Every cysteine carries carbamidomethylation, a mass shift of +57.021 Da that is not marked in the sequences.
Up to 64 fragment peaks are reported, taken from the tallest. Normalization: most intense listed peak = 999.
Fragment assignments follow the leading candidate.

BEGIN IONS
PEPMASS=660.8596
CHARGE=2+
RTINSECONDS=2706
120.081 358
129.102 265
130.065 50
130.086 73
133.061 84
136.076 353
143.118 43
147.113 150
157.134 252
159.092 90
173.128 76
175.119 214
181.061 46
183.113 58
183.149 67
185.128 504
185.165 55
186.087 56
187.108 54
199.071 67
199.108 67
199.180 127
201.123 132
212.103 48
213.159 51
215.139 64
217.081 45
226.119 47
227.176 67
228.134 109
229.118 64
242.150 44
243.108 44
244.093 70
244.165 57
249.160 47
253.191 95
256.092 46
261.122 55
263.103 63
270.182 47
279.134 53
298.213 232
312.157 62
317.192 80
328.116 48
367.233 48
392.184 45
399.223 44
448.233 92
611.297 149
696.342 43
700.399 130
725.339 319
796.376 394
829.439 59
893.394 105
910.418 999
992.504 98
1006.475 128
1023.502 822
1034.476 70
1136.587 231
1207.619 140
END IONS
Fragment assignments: y(1) +R (175.119), y(3) +AA (317.192), y(4) +M (448.233), y(5) +Y (611.297), y(6) +N (725.339), y(7) +A (796.376), y(8) +N (910.418), y(9) +L (1023.502), y(10) +I (1136.587), y(11) +A (1207.619), b(2) +IA (185.128), b(3) +I (298.213), y(8)-NH3 (893.394), y(9)-NH3 (1006.475), a(2) (157.134), int. NA (186.087), int. IL-CO (199.180), int. IL (227.176), int. LN (228.134), immonium Y (136.076)
Top candidate: IAILNANYMAAR
Reliability: high
Mods: none
Formula: C58H97N17O16S
Calculated mass: 1319.7020 Da
Precursor mass error: +2.0 ppm
Explained intensity: 62%
Bonds covered: 10 of 11
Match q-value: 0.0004
Neutral mass: 1319.705 Da
Order not fixed by the main ion series: none

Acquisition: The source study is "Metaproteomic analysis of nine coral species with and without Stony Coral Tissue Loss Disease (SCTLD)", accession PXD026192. Conditions of this sample: organism: Dichocoenia stokesii; material: coral nubbin (tissue with skeleton). Protein digestion was performed with trypsin. The data come from Orbitrap Fusion Lumos.